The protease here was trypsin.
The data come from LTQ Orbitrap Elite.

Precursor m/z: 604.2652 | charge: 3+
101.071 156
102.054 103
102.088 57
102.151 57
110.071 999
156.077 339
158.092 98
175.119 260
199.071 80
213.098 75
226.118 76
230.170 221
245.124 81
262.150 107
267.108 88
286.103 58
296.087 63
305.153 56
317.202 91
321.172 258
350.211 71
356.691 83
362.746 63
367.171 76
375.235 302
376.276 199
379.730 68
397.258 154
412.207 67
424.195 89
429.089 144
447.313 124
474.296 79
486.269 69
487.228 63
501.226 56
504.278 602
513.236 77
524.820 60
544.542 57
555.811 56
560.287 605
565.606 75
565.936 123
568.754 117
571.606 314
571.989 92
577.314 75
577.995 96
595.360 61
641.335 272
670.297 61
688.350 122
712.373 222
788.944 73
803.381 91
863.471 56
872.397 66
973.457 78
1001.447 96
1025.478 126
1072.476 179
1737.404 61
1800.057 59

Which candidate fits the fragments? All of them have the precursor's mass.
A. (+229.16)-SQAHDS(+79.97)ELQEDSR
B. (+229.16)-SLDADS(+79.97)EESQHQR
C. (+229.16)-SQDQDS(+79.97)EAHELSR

Candidate C: (+229.16)-SQDQDS(+79.97)EAHELSR. b and y ions with a match: 3 for A, 2 for B and 12 for C.

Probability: 0.99
Fragment ions: {"110.071": "H immonium", "560.287": "b3", "504.278": "y4", "571.606": "parent-H3PO4+++", "375.235": "y3", "641.335": "y5", "175.119": "y1", "321.172": "y5++", "712.373": "y6", "230.170": "whole tag", "1072.476": "b8-H3PO4", "101.071": "Q immonium", "688.350": "b4", "262.150": "y2", "102.054": "E immonium", "158.092": "y1-NH3", "1001.447": "b7-H3PO4", "317.202": "b1", "803.381": "b5", "267.108": "int(HE)", "356.691": "y6++", "245.124": "y2-NH3", "513.236": "y9-H3PO4++", "486.269": "y4-H2O", "412.207": "y7-H2O++", "872.397": "b6-H3PO4"}